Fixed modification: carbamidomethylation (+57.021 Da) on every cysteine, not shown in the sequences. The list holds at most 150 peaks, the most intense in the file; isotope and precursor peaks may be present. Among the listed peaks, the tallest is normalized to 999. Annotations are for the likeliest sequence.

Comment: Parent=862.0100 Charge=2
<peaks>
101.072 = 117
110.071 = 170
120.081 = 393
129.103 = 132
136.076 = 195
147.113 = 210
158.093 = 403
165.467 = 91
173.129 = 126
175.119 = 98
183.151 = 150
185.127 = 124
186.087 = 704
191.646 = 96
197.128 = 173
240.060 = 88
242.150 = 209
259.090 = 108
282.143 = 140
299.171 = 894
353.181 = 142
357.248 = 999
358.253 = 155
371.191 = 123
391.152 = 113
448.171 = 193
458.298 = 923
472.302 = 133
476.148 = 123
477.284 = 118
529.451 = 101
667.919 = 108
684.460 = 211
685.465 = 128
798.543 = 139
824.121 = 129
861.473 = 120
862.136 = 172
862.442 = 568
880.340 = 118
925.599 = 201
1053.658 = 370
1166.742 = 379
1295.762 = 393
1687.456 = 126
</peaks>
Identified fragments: 147.11 is y_1 +K, 357.25 is y_3 +PI, 458.30 is y_4 +T, 684.46 is y_6 +II, 925.60 is y_8 +QI, 1053.66 is y_9 +Q, 1166.74 is y_10 +L, 1295.76 is y_11 +E, 186.09 is b_2 +NA, 299.17 is b_3 +L, 129.10 is y_1-H2O, 282.14 is b_3-NH3, 158.09 is a_2, 185.13 is int AL, 242.15 is int LQ, 353.18 is int LQE-H2O, 371.19 is int LQE, 101.07 is imm Q, 358.25 is y_3 13C, 685.47 is y_6 13C
Sequences that fit:
* NALQELQQIIITPIK as its M+1 isotope - strong, 90%
Mods: none
Monoisotopic mass: 1721.0087 Da
Bonds covered: 10 of 14

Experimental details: Organism of origin: Homo sapiens. Experimental condition: material: prostate tissue, FFPE radical prostatectomy; method: Super-SILAC spike-in standard, Q Exactive; extract: whole cell protein extract, FASP digest, SAX fractionation. The proteins were cleaved with trypsin. The method of fragmentation was HCD.